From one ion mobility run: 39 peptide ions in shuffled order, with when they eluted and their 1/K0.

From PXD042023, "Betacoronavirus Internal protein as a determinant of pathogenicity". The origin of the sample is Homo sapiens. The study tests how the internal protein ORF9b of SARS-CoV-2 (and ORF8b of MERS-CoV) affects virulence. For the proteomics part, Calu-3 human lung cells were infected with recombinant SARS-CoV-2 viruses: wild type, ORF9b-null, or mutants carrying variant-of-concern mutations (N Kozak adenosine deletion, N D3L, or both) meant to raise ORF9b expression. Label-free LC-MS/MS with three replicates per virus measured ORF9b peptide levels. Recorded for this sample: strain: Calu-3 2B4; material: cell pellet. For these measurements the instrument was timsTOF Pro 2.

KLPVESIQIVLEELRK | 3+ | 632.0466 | 46.5 min | 0.914
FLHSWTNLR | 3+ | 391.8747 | 28.3 min | 0.743
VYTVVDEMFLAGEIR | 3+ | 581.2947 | 50.5 min | 0.894
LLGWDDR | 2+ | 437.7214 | 32.4 min | 0.806
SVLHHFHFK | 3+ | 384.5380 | 14.3 min | 0.702
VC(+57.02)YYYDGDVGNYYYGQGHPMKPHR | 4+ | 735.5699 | 29.1 min | 0.925
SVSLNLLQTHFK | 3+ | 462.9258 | 37.6 min | 0.793
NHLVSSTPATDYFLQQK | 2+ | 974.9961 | 34.1 min | 1.149
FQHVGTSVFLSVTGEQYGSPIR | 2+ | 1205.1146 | 41.7 min | 1.309
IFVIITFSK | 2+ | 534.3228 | 45.7 min | 0.861
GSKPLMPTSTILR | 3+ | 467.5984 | 29.4 min | 0.815
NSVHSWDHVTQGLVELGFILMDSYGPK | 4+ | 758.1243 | 56.6 min | 0.869
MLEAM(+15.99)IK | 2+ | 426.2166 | 45.4 min | 0.775
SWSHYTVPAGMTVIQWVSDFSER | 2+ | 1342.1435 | 52.8 min | 1.386
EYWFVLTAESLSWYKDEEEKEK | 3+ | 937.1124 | 49.7 min | 1.127
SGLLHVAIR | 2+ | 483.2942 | 25.5 min | 0.845
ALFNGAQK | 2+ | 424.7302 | 15.7 min | 0.763
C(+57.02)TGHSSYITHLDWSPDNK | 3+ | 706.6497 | 28.0 min | 0.886
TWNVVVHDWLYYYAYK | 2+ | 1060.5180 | 49.2 min | 1.251
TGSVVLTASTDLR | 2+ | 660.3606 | 31.4 min | 0.966
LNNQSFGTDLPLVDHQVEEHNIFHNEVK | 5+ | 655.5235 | 40.2 min | 0.912
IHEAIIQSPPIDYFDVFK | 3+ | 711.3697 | 49.3 min | 0.915
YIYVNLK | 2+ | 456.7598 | 29.7 min | 0.834
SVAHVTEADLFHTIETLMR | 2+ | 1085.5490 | 51.0 min | 1.329
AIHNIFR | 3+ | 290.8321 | 17.1 min | 0.682
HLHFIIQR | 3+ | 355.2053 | 20.3 min | 0.751
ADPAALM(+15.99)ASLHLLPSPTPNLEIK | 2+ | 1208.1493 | 47.1 min | 1.419
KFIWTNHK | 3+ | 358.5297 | 11.9 min | 0.697
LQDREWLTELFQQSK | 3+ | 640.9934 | 44.6 min | 0.860
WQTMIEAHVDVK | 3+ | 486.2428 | 32.2 min | 0.830
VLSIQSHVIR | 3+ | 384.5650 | 23.6 min | 0.746
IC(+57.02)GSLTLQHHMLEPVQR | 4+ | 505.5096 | 28.9 min | 0.860
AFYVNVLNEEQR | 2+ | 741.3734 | 38.2 min | 1.037
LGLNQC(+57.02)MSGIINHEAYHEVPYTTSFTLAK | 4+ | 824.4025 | 43.6 min | 1.002
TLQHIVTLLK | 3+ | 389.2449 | 32.8 min | 0.708
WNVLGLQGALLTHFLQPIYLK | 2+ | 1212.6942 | 56.7 min | 1.434
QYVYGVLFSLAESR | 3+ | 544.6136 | 49.7 min | 0.855
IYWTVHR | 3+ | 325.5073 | 21.3 min | 0.693
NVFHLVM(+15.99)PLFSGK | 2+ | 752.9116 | 38.9 min | 1.054